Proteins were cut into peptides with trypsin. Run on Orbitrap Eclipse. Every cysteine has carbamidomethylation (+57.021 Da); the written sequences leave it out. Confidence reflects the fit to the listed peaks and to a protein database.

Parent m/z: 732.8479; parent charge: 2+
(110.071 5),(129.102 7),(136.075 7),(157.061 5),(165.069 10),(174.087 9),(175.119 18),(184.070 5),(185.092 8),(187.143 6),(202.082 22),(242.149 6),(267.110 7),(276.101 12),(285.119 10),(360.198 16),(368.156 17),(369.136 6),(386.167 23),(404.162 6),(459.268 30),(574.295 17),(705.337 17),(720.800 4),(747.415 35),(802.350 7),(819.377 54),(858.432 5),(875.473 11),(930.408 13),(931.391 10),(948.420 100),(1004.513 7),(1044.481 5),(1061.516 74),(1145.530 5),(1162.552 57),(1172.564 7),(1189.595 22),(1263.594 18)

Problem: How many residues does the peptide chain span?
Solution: Residue count: 13.

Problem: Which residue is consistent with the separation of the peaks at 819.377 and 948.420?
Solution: That is a gap of 129.043, so it matches glutamate (E) (residue mass 129.043).

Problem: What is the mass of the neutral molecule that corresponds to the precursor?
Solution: It is 1463.681 Da, since (m/z − 1.00728) × 2 gives that value.

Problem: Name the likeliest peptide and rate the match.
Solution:
#1 NSTTIENMDVANR: 0.90

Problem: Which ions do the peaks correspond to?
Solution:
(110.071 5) [?],(129.102 7) [?],(136.075 7) [?],(157.061 5) [?],(165.069 10) [?],(174.087 9) [a2+],(175.119 18) [y1+],(184.070 5) [b2-H2O+],(185.092 8) [?],(187.143 6) [?],(202.082 22) [b2+],(242.149 6) [?],(267.110 7) [?],(276.101 12) [?],(285.119 10) [b3-H2O+],(360.198 16) [y3+],(368.156 17) [?],(369.136 6) [?],(386.167 23) [b4-H2O+],(404.162 6) [?],(459.268 30) [y4+],(574.295 17) [y5+],(705.337 17) [y6+],(720.800 4) [?],(747.415 35) [?],(802.350 7) [y7-NH3+],(819.377 54) [y7+],(858.432 5) [?],(875.473 11) [?],(930.408 13) [y8-H2O+],(931.391 10) [y8-NH3+],(948.420 100) [y8+],(1004.513 7) [?],(1044.481 5) [y9-NH3+],(1061.516 74) [y9+],(1145.530 5) [y10-NH3+],(1162.552 57) [y10+],(1172.564 7) [?],(1189.595 22) [?],(1263.594 18) [y11+]

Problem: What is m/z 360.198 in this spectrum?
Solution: The peak at m/z 360.198 belongs to y3+, i.e. the last 3 residues (ANR), charge 1+.